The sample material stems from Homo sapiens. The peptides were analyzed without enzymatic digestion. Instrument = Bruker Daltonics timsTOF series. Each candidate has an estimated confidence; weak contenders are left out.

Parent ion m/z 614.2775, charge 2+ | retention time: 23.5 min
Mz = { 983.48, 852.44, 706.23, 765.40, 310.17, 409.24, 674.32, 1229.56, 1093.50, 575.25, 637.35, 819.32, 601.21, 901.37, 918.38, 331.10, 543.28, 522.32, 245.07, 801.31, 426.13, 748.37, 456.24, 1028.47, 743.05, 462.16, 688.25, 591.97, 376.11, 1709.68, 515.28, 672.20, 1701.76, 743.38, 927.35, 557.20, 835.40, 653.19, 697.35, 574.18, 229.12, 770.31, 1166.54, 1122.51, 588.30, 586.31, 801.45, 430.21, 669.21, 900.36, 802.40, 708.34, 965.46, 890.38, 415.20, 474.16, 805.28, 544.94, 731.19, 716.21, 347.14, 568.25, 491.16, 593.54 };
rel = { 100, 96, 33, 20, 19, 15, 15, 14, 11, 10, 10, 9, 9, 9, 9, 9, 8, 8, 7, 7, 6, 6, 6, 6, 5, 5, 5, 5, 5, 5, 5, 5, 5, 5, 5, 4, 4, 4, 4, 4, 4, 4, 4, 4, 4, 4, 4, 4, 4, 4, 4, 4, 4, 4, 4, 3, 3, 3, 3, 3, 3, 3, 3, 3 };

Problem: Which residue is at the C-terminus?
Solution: Y (tyrosine).

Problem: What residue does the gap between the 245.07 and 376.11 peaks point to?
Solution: Spacing 131.04 -> methionine (M), residue mass 131.04.

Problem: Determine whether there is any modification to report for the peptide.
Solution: No, none to report.

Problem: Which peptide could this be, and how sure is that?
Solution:
  DEMSQDIVKY (99%)

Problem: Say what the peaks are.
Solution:
- 229.12: internal DI
- 245.07: b2
- 310.17: y2
- 347.14: internal MSQ
- 376.11: b3
- 409.24: y3
- 456.24: internal QDIV
- 462.16: internal MSQD
- 522.32: y4
- 574.18: b5-NH3
- 637.35: y5
- 706.23: b6
- 748.37: y6-NH3
- 765.40: y6
- 801.31: b7-H2O
- 819.32: b7
- 835.40: y7-NH3
- 852.44: y7
- 890.38: a8
- 900.36: b8-H2O
- 918.38: b8
- 965.46: y8-H2O
- 983.48: y8
- 1028.47: b9-H2O

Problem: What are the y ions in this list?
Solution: y2, y3, y4, y5, y6, y7 and y8.